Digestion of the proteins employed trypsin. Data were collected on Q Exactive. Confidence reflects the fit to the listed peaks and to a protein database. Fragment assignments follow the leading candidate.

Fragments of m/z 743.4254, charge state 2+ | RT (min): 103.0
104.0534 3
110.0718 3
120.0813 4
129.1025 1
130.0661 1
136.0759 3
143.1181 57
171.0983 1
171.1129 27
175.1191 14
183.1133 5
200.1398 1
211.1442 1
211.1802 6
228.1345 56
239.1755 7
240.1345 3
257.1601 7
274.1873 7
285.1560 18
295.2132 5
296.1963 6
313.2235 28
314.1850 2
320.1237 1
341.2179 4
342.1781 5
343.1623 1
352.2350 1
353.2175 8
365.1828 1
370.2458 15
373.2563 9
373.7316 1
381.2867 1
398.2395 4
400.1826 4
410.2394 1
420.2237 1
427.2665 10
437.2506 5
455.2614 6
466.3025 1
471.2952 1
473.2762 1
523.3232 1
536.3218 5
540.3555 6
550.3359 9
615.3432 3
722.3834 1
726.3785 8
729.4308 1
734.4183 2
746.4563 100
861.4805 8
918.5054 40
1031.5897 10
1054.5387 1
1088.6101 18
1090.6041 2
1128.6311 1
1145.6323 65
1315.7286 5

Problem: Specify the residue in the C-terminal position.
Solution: Arginine (R)

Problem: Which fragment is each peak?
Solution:
m/z 175.1191: y1 +R
m/z 274.1873: y2 +V
m/z 373.2563: y3 +V
m/z 536.3218: y4 +Y
m/z 746.4563: y6 +PL
m/z 861.4805: y7 +D
m/z 918.5054: y8 +G
m/z 1031.5897: y9 +L
m/z 1088.6101: y10 +G
m/z 1145.6323: y11 +G
m/z 1315.7286: y13 +GI
m/z 171.1129: b2 +GL
m/z 228.1345: b3 +G
m/z 341.2179: b4 +I
m/z 398.2395: b5 +G
m/z 455.2614: b6 +G
m/z 257.1601: y2-NH3
m/z 729.4308: y6-NH3
m/z 437.2506: b6-H2O
m/z 550.3359: b7-H2O
m/z 722.3834: b9-H2O
m/z 143.1181: a2
m/z 200.1398: a3
m/z 313.2235: a4
m/z 370.2458: a5
m/z 427.2665: a6
m/z 734.4183: prec-H2O^2
m/z 211.1442: int. PL
m/z 285.1560: int. GIGG
m/z 343.1623: int. GLGD
m/z 473.2762: int. PLYV
m/z 136.0759: immonium Y

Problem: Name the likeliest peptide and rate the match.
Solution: GLGIGGLGDPLYVVR
Posterior probability: 0.99

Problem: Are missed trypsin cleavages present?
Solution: Missed cleavages: none.

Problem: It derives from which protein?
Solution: tRNA-specific 2-thiouridylase MnmA (mnmA, A1B9H0), residues 273 to 287.

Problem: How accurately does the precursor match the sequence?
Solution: Calculated m/z 743.4248 implies an error of +0.8 ppm.

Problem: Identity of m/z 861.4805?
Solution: m/z: 861.4805 | Ion: y7 | Description: the last 7 residues (DPLYVVR), charge 1+